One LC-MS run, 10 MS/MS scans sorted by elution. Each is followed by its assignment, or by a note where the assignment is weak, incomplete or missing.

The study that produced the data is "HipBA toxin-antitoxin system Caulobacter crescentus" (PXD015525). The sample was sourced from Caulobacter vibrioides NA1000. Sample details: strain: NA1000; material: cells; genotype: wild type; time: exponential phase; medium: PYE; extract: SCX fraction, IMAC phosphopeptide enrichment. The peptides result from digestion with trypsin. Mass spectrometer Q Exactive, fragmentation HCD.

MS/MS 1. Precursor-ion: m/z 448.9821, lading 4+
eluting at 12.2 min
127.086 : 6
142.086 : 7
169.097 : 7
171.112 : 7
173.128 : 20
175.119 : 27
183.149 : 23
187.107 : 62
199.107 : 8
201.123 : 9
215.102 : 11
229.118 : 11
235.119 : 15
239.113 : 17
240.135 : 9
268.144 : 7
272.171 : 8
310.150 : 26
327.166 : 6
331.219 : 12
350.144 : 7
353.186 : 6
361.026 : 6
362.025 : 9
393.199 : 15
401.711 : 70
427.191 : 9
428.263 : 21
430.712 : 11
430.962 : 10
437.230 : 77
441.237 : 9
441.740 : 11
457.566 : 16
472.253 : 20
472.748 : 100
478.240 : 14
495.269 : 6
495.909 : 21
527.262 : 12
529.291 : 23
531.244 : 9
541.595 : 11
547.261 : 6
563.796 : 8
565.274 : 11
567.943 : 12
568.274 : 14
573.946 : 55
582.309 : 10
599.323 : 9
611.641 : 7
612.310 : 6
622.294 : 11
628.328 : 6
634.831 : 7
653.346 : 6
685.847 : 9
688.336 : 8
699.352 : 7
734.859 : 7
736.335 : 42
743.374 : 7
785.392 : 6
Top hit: THAPASGNLAAPSSAERR
Estimated confidence: 0.99
Mods: none
Bond coverage: 12 of 17
Fragment annotation: 175.119 y1 +R | 331.219 y2 +R | 353.186 y6++ | 401.711 y7++ +P | 268.144 y7+++ | 437.230 y8++ +A | 472.748 y9++ +A | 529.291 y10++ +L | 239.113 b2 +TH | 310.150 b3 +A | 478.240 b5 +PA | 565.274 b6 +S | 622.294 b7 +G | 736.335 b8 +N | 688.336 y6-NH3 | 785.392 y7-NH3 | 393.199 y7-NH3++ | 547.261 b6-H2O | 169.097 int. AP | 240.135 int. APA | 327.166 int. APAS | 427.191 int. PASGN

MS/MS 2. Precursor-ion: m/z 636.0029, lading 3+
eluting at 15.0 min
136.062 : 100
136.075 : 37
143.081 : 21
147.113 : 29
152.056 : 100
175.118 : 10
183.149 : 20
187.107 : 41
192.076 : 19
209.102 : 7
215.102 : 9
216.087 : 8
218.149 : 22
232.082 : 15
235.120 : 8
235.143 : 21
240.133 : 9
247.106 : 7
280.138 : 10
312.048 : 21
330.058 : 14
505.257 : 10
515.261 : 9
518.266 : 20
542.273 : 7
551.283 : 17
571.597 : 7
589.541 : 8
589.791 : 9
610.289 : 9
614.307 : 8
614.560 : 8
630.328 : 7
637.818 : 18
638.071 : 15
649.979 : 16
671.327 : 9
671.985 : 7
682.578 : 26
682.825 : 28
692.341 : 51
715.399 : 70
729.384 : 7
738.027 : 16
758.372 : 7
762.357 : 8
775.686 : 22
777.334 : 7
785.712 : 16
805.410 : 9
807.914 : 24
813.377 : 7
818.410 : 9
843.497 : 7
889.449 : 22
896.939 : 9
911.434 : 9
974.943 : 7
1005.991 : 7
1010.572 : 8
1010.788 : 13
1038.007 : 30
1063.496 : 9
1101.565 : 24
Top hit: KYSAANGIEEKPISAEAK
Estimated confidence: 0.99
Mods: none
Bond coverage: 9 of 17
Fragment annotation: 147.113 y1 +K | 218.149 y2 +A | 505.257 y5 +SAE | 715.399 y7 +PI | 843.497 y8 +K | 1101.565 y10 +EE | 551.283 y10++ | 807.914 y16++ | 889.449 y17++ +Y | 692.341 b7 | 805.410 b8 +I | 1063.496 b10 +EE | 630.328 prec-NH3+++ | 136.075 immonium Y

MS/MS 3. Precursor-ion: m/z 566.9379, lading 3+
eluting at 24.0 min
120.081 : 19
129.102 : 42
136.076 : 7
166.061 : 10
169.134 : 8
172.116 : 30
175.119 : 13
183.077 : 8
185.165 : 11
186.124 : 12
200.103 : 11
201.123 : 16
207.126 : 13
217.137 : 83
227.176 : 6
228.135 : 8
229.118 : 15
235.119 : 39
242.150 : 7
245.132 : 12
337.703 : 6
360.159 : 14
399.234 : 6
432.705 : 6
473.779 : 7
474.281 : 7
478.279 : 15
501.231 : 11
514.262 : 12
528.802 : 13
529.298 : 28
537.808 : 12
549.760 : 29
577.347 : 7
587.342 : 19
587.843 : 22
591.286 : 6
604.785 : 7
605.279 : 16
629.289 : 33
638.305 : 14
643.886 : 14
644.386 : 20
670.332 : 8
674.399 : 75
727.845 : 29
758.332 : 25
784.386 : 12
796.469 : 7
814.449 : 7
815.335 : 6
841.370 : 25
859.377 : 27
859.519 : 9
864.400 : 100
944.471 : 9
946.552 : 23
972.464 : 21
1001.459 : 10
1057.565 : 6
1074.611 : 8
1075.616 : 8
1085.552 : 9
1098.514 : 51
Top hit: MLDLQPHPEGGWYR
Estimated confidence: 0.99
Mods: none
Bond coverage: 8 of 13
Fragment annotation: 175.119 y1 +R | 638.305 y5 | 864.400 y7 +PE | 432.705 y7++ | 1001.459 y8 +H | 501.231 y8++ | 1098.514 y9 +P | 549.760 y9++ | 670.332 y11++ +LQ | 727.845 y12++ +D | 784.386 y13++ +L | 245.132 b2 +ML | 360.159 b3 +D | 604.785 y10-H2O++ | 605.279 y10-NH3++ | 217.137 a2 | 136.076 immonium Y

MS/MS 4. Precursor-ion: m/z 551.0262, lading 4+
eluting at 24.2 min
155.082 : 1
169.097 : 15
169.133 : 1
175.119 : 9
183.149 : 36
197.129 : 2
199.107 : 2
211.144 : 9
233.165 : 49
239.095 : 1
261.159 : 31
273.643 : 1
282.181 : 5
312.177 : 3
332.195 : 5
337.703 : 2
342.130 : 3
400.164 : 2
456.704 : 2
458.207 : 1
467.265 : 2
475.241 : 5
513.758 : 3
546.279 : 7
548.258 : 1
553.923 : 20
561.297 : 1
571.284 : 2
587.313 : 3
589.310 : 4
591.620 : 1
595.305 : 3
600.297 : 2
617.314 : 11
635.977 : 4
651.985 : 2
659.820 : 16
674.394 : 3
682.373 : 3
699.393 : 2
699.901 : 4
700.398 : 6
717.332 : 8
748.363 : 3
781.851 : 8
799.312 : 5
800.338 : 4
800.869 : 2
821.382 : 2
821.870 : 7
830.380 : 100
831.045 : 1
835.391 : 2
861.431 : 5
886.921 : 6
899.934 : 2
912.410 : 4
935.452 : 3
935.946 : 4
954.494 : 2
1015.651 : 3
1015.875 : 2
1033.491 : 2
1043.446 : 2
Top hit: FLAPIPEDERGDLMAAYHR
Estimated confidence: 0.99
Mods: none
Bond coverage: 15 of 18
Fragment annotation: 175.119 y1 +R | 312.177 y2 +H | 475.241 y3 +Y | 546.279 y4 +A | 273.643 y4++ | 617.314 y5 +A | 748.363 y6 +M | 861.431 y7 +L | 1033.491 y9 +GD | 659.820 y11++ +ER | 717.332 y12++ +D | 781.851 y13++ +E | 830.380 y14++ +P | 553.923 y14+++ | 886.921 y15++ +I | 591.620 y15+++ | 935.452 y16++ +P | 261.159 b2 +FL | 332.195 b3 +A | 821.382 y14-H2O++ | 821.870 y14-NH3++ | 233.165 a2 | 169.097 int. AP | 183.149 int. PI-CO | 211.144 int. PI | 282.181 int. LAP | 342.130 int. PED | 935.946 y16++ 13C

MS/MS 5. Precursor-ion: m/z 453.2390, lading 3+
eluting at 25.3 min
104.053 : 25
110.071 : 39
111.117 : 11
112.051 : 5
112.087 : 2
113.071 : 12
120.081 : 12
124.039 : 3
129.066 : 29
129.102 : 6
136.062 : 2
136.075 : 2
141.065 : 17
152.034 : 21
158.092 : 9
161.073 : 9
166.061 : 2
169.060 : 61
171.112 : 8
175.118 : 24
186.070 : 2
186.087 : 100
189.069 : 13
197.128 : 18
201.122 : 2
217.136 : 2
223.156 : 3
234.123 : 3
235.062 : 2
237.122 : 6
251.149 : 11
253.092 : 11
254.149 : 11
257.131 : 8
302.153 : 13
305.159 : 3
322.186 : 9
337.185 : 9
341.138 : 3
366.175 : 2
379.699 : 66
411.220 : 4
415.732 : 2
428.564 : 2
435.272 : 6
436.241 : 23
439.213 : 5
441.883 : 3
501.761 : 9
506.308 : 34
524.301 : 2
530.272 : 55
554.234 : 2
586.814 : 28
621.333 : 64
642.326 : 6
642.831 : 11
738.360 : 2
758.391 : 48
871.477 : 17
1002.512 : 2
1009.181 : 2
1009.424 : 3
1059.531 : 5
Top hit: GQIGMLHDALFR
Estimated confidence: 0.99
Mods: none
Bond coverage: 10 of 11
Fragment annotation: 175.118 y1 +R | 322.186 y2 +F | 435.272 y3 +L | 506.308 y4 +A | 621.333 y5 +D | 758.391 y6 +H | 379.699 y6++ | 871.477 y7 +L | 436.241 y7++ | 1002.512 y8 +M | 501.761 y8++ | 1059.531 y9 +G | 530.272 y9++ | 586.814 y10++ +I | 186.087 b2 +GQ | 305.159 y2-NH3 | 642.326 y11-NH3++ | 169.060 b2-NH3 | 158.092 a2 | 161.073 int. GM-CO | 171.112 int. IG | 189.069 int. GM | 223.156 int. LH-CO | 251.149 int. LH | 253.092 int. HD | 302.153 int. IGM | 366.175 int. LHD | 439.213 int. GMLH | 104.053 immonium M | 110.071 immonium H | 112.087 immonium R-NH3 | 120.081 immonium F

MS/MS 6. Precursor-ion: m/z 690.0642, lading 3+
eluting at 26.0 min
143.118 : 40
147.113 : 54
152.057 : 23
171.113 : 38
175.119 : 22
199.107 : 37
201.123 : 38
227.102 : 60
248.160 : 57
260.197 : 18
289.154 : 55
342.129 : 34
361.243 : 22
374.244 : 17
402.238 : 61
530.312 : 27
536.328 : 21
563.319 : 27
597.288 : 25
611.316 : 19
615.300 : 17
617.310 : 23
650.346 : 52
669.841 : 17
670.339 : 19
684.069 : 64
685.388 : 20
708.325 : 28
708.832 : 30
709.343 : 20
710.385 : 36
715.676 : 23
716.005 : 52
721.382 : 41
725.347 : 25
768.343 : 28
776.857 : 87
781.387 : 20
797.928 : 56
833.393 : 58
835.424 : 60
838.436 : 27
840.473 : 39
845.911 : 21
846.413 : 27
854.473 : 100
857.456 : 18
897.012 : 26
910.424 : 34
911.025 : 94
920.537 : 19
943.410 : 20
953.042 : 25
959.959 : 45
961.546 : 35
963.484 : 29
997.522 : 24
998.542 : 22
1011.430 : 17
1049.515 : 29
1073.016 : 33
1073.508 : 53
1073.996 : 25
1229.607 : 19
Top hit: EVAAIERIDREAAIGILTK
Estimated confidence: 0.90
Mods: none
Bond coverage: 6 of 18
Fragment annotation: 147.113 y1 +K | 248.160 y2 +T | 361.243 y3 +L | 536.328 y10++ | 920.537 y17++ | 997.522 b9 | 797.928 b15++ | 854.473 b16++ +I | 961.546 b18++ +LT | 201.123 a2

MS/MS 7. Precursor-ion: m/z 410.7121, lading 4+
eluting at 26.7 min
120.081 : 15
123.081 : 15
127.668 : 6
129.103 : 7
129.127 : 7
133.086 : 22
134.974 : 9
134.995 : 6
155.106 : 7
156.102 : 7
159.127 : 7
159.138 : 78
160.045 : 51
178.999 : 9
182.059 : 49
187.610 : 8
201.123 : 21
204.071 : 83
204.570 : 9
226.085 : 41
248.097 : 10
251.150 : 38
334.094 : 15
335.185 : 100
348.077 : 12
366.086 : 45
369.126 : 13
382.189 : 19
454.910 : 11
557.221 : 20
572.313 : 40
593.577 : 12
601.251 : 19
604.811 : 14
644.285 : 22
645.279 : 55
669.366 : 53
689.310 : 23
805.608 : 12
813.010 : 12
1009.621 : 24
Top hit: LHMFDVDLPPRDGK
Estimated confidence: 0.90
Mods: none
Bond coverage: 5 of 13
Fragment annotation: 572.313 y5 | 669.366 y6 +P | 335.185 y6++ | 251.150 b2 +LH | 382.189 b3 +M | 644.285 b5 +FD | 129.103 y1-H2O | 120.081 immonium F

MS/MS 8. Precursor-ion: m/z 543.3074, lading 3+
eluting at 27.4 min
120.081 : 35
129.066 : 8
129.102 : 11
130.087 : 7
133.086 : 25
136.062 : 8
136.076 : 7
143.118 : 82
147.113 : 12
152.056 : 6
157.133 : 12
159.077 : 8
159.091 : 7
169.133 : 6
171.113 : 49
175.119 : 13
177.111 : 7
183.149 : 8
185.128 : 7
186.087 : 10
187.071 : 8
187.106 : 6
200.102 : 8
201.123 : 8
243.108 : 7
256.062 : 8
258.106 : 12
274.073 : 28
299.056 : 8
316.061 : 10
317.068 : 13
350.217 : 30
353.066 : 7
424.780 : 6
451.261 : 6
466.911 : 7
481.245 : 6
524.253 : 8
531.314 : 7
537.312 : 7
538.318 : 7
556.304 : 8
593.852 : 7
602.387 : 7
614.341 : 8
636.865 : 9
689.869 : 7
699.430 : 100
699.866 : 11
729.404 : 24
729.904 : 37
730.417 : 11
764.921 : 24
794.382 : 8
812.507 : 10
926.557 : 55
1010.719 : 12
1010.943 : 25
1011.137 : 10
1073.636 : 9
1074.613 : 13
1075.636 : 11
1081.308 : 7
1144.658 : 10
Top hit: VAGQGAAFGGLPWLRK
Estimated confidence: 0.99
Mods: none
Bond coverage: 9 of 15
Fragment annotation: 147.113 y1 +K | 699.430 y5 | 350.217 y5++ | 812.507 y6 +L | 926.557 y8 +GG | 1073.636 y9 +F | 537.312 y9++ | 1144.658 y10 +A | 636.865 y12++ +GA | 729.404 y14++ +GQ | 764.921 y15++ +A | 171.113 b2 +VA | 129.102 y1-H2O | 130.087 y1-NH3 | 143.118 a2 | 129.066 int. AG | 186.087 int. GQ | 200.102 int. GAA | 243.108 int. GQG | 120.081 immonium F | 159.091 immonium W | 729.904 y14++ 13C

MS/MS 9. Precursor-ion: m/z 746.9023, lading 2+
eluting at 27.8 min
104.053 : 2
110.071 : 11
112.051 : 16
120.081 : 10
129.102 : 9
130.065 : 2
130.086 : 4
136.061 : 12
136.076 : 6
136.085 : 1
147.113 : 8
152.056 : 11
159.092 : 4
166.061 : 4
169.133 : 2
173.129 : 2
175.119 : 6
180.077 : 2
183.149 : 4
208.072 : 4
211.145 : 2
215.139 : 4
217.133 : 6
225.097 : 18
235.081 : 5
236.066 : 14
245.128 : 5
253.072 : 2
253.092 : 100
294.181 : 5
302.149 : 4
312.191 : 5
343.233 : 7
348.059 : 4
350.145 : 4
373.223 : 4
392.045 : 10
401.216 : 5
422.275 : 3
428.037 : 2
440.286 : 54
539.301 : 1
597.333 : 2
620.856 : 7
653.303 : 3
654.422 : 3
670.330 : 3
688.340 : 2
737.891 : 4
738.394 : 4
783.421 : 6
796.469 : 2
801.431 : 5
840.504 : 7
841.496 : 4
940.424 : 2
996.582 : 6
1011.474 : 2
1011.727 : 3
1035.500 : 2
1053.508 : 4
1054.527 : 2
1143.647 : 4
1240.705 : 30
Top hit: DHPFGVWTLPPVK
Estimated confidence: 0.99
Mods: none
Bond coverage: 9 of 12
Fragment annotation: 147.113 y1 +K | 343.233 y3 +PV | 440.286 y4 +P | 654.422 y6 +TL | 996.582 y9 +GVW | 1143.647 y10 +F | 1240.705 y11 +P | 620.856 y11++ | 253.092 b2 +DH | 350.145 b3 +P | 653.303 b6 +FGV | 940.424 b8 +WT | 1053.508 b9 +L | 129.102 y1-H2O | 130.086 y1-NH3 | 422.275 y4-H2O | 235.081 b2-H2O | 1035.500 b9-H2O | 225.097 a2 | 737.891 prec-H2O++ | 183.149 int. LP-CO | 211.145 int. LP | 215.139 int. TL | 217.133 int. PF-CO | 245.128 int. PF | 294.181 int. PPV | 302.149 int. PFG | 312.191 int. TLP | 401.216 int. WTL | 688.340 int. PFGVWT | 110.071 immonium H | 120.081 immonium F | 159.092 immonium W | 738.394 prec-H2O++ 13C

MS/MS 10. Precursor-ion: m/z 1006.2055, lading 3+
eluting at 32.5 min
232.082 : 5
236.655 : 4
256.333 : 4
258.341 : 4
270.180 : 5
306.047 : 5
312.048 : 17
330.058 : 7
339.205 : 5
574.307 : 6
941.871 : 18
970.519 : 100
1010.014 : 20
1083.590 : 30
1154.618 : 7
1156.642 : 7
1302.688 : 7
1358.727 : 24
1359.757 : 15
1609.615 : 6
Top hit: VIGVNSAIYSPSGGSVGIGFAIPAEVAEGVAK
Estimated confidence: 0.60
Other contenders: something else (prob. 0.40)
Fragment annotation: 970.519 y10 | 1083.590 y11 +I | 1358.727 y14 +GFA | 270.180 b3 +VIG